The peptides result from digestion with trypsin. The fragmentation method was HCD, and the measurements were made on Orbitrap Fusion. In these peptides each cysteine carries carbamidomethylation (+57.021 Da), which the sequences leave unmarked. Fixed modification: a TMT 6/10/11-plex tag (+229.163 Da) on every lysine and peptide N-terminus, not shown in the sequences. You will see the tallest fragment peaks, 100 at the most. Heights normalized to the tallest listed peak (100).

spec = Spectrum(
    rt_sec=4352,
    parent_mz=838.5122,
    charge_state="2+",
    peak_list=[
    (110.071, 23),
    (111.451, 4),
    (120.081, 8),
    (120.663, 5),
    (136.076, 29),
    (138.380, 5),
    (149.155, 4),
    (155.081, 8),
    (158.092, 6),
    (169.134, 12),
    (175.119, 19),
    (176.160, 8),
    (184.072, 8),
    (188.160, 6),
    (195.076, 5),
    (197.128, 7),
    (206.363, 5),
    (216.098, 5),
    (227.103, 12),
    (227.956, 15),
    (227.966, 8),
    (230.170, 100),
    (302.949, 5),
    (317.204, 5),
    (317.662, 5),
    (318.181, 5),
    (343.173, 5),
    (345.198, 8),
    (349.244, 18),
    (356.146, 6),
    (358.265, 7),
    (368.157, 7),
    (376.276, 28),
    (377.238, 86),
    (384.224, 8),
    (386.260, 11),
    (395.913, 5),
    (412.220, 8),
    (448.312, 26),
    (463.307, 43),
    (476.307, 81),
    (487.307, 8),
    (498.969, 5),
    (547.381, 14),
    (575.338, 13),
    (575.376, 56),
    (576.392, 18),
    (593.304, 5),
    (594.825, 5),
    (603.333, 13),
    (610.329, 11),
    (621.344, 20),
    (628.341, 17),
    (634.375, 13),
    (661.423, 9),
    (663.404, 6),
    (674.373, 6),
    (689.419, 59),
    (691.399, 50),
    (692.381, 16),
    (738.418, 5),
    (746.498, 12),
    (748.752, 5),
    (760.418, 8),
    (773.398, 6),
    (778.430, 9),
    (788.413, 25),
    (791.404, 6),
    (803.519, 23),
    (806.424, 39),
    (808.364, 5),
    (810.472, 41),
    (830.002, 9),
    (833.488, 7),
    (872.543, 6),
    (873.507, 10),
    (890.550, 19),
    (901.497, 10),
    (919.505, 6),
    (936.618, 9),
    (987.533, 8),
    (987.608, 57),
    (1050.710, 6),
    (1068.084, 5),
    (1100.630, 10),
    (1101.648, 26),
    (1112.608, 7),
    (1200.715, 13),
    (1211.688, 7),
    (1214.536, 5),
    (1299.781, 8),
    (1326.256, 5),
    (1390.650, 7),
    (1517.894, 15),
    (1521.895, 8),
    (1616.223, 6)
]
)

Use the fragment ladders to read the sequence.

The precursor at m/z 838.5122, charge 2+, has a neutral mass of 1675.010 Da.

The y series is read from the C-terminus and starts from water plus a proton (19.018):
y1 376.276: +357.258 = K(+229.16)
y2 463.307: +87.031 = S
y3 576.392: +113.085 = L/I
y5 746.498: +170.106 = possibly A + V, or G + L/I
y6 803.519: +57.021 = G
y7 890.550: +87.031 = S
y8 987.608: +97.058 = P
y9 1101.648: +114.040 = N
y10 1200.715: +99.067 = V
y11 1299.781: +99.066 = V
Step from the final y ion to the whole peptide (MH+): 376.24 = F with the terminal +229.16

Here is the b series, read from the N-terminus and starting from a proton (1.007):
b1 377.238: +376.231 = F with the terminal +229.16
b2 476.307: +99.069 = V
b3 575.376: +99.069 = V
b4 689.419: +114.043 = N
b6 873.507: +184.088 = possibly P + S
b 1100.630: +227.123 = possibly A + R, or L/I + N, or Q + V
Last b ion to whole peptide (MH+, less water): 557.38 = a gap that this step does not resolve

These singly charged ions give only part of the sequence: FVVNPSG<gap 170.106>LSK. Each L may be isoleucine.

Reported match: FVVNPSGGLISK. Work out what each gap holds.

170.106 Da is GL, whose residues add up to 170.106.
Its calculated mass is 1675.007 Da, and the precursor gives 1675.010.

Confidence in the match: confident, 99%
Peak assignments: 120.081 Imm-F; 230.170 tag ion; 349.244 a1; 358.265 y1-H2O; 376.276 y1; 377.238 b1; 412.220 PSGGL internal; 448.312 a2; 463.307 y2; 476.307 b2; 547.381 a3; 575.376 b3; 576.392 y3; 661.423 a4; 689.419 b4; 746.498 y5; 803.519 y6; 830.002 precursor-NH3(2+); 872.543 y7-H2O; 873.507 b6; 890.550 y7; 987.608 y8; 1100.630 b9; 1101.648 y9; 1200.715 y10; 1299.781 y11